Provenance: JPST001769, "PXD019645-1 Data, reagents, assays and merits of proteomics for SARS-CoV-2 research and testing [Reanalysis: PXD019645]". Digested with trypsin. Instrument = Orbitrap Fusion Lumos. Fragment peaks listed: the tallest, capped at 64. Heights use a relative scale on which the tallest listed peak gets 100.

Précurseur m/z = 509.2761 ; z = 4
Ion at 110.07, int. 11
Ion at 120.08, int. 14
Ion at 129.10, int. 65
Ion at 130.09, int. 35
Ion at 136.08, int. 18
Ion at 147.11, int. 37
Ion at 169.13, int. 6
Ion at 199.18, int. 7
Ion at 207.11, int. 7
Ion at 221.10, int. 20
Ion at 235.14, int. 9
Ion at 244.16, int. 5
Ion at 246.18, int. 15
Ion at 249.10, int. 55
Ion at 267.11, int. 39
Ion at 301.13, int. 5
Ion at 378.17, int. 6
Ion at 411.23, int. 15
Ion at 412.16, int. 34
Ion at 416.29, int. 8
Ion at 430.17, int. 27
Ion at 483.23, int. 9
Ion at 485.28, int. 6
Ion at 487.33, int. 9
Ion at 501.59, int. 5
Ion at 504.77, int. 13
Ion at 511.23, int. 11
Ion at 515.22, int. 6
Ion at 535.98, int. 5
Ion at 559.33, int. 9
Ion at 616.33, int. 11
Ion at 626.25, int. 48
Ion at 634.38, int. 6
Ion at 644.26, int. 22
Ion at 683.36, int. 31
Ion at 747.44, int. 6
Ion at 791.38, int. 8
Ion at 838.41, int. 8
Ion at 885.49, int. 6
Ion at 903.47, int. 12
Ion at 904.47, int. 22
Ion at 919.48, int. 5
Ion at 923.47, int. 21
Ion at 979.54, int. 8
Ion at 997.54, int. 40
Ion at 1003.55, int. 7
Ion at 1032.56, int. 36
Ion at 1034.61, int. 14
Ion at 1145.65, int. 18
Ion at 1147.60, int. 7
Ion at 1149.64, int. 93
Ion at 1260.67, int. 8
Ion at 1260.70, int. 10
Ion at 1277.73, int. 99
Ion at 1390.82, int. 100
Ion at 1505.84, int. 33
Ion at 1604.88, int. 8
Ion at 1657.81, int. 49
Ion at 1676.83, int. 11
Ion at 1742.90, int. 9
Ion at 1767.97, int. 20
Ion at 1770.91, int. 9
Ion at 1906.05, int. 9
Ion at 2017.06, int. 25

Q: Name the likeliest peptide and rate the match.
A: EHYVDLKDRPFFAGLVK
Chance of being right: 99%

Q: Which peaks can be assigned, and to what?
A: y1 = 147.11 | y2 = 246.18 | y4 = 416.29 | y5 = 487.33 | y5++ = 244.16 | y9 = 1034.61 | y10 = 1149.64 | y11 = 1277.73 | y12 = 1390.82 | y13 = 1505.84 | y15 = 1767.97 | b2 = 267.11 | b3 = 430.17 | b5 = 644.26 | b14++ = 838.41 | y1-H2O = 129.10 | y1-NH3 = 130.09 | y11-NH3 = 1260.70 | b2-H2O = 249.10 | b3-H2O = 412.16 | b4-H2O = 511.23 | b5-H2O = 626.25 | b14-H2O = 1657.81 | b15-H2O = 1770.91 | precursor-H2O++++ = 504.77 | HY internal = 301.13 | YVD internal = 378.17 | HYVD internal = 515.22 | immonium H = 110.07 | immonium F = 120.08 | immonium Y = 136.08

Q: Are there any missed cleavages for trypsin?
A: The peptide has 1, after K7.